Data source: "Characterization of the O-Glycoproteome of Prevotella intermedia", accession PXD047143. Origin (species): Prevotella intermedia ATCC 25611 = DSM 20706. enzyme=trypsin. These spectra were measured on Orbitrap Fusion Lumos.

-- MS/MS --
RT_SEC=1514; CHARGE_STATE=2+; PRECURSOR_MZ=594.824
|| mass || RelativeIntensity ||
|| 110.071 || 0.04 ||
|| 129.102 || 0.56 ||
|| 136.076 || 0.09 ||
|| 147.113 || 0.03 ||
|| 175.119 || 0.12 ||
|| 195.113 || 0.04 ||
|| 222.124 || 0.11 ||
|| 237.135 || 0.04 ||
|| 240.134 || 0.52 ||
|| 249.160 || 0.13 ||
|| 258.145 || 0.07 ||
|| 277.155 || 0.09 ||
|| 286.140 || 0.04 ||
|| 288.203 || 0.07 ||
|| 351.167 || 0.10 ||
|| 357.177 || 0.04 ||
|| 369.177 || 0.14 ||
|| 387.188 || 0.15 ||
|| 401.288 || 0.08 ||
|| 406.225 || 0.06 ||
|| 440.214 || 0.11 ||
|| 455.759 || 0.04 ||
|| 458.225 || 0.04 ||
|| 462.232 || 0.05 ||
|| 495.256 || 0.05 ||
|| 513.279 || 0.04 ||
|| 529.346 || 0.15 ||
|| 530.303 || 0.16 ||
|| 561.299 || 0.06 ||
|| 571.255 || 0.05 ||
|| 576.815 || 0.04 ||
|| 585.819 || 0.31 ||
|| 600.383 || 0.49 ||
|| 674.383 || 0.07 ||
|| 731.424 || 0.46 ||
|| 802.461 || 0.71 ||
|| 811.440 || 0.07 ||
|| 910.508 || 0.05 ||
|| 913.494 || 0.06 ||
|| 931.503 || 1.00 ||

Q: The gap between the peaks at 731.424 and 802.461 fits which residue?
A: Spacing 71.037 -> alanine (A), residue mass 71.037.

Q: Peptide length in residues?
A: The peptide has 10 residues.

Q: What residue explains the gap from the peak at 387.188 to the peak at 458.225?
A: The observed gap, 71.037, agrees with the residue mass of alanine (A), 71.037.

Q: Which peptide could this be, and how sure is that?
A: EKEAMAQIIR (0.99)

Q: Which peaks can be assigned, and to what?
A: 931.503 y8, 802.461 y7, 240.134 b2-H2O, 600.383 y5, 731.424 y6, 585.819 parent-H2O(2+), 530.303 y9(2+), 529.346 y4, 387.188 b3, 369.177 b3-H2O, 175.119 y1, 440.214 b4-H2O, 401.288 y3, 258.145 b2, 288.203 y2, 913.494 y8-H2O, 571.255 b5-H2O, 458.225 b4
Looks chimeric with: YIVHLVSNNK, 2+, precursor 593.83. Ions: 147.113 y1, 277.155 b2, 462.232 y4, 513.279 b4, 561.299 y5, 674.383 y6, 811.440 y7, 910.508 y8